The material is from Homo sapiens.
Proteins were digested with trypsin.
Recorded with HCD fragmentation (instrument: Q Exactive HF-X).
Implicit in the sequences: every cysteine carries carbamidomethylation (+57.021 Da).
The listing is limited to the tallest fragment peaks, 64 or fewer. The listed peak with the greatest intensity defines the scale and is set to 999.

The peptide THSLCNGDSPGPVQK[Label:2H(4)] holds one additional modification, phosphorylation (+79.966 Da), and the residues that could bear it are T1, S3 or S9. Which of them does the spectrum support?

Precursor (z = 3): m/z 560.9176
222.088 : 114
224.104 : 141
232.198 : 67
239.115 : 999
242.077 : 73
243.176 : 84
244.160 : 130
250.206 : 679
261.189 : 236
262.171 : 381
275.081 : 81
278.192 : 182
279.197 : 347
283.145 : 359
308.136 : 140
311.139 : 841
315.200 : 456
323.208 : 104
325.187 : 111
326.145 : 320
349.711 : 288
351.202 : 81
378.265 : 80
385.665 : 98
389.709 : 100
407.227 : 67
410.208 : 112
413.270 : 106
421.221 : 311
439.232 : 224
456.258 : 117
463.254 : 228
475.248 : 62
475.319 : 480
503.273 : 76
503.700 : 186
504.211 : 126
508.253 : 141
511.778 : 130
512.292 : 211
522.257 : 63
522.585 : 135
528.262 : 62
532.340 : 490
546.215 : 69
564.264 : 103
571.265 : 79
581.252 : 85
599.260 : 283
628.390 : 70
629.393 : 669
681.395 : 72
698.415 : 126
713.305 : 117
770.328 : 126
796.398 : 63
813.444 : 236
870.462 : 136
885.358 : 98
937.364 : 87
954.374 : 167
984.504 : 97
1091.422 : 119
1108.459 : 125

Answer: S9 (THSLCNGDS[Phospho]PGPVQK[Label:2H(4)]). Evidence: b(3) at 326.145, b(4) at 439.232 and b(5) at 599.260. Fits S9. Does not fit S3. Looking at b(2) at 239.115, b(3) at 326.145 and b(5) at 599.260, the match is with S9, not with T1.

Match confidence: 99%
Fragment ions:
mz,ion
279.20,y(2)
378.27,y(3)
475.32,y(4)
532.34,y(5)
629.39,y(6)
315.20,y(6)^2
796.40,y(7)
239.12,b(2)
326.15,b(3)
439.23,b(4)
599.26,b(5)
713.31,b(6)
770.33,b(7)
385.67,b(7)^2
885.36,b(8)
261.19,y(2)-18
262.17,y(2)-17
698.42,y(7)-98
349.71,y(7)-98^2
813.44,y(8)-98
407.23,y(8)-98^2
870.46,y(9)-98
984.50,y(10)-98
308.14,b(3)-18
421.22,b(4)-18
581.25,b(5)-18
954.37,b(9)-98
1108.46,b(11)-98
571.27,a(5)
528.26,precursor-98^3
275.08,int. CN
325.19,int. PVQ
351.20,int. PGPV